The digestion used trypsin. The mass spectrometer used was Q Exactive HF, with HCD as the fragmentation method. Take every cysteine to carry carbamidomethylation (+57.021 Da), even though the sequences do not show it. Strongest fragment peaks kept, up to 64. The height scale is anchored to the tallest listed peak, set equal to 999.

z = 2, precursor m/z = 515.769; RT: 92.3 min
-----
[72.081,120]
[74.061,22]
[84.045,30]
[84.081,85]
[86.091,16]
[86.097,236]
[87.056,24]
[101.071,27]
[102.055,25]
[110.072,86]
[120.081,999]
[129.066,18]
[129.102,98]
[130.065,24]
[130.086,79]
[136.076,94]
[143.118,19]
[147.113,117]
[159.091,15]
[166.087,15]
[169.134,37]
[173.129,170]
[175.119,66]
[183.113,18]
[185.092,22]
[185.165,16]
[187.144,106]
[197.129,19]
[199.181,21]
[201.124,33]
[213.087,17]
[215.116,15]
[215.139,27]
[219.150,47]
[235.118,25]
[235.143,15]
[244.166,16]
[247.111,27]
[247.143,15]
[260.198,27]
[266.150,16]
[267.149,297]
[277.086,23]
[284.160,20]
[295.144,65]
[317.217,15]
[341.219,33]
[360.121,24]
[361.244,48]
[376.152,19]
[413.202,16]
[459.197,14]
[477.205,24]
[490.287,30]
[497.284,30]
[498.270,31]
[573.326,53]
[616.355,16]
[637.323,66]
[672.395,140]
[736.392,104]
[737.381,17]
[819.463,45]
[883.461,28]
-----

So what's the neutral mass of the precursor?
1029.523 Da, which is the difference m/z − 1.00728 multiplied by 2.

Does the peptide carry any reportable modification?
Yes, this peptide carries oxidation on M4.

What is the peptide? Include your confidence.
FFVM[Oxidation]ETLK
How sure: very strong

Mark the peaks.
y1 147.113, y2 260.198, y3 361.244, y4 490.287, y5 637.323, y6 736.392, y7 883.461, b2 295.144, y1-18 129.102, y1-17 130.086, y5-64 573.326, y6-64 672.395, y7-64 819.463, a2 267.149, internal TL-28 187.144, internal TL-18 197.129, internal TL 215.139, internal FV-28 219.150, internal VM[Oxidation] 247.111, internal FV 247.143, internal M[Oxidation]E 277.086, internal VM[Oxidation]E 376.152, internal VM[Oxidation]ET 477.205, V immonium 72.081, T immonium 74.061, E-18 immonium 84.045, K-17 immonium 84.081, L/I immonium 86.097, E immonium 102.055, F immonium 120.081

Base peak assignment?
The signal at m/z 120.081 corresponds to F immonium, namely the immonium ion of phenylalanine.

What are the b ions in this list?
b2.

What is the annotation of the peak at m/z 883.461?
m/z 883.461 is y7: the last 7 residues (FVMETLK), charge 1+.

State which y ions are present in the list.
y1, y2, y3, y4, y5, y6 and y7.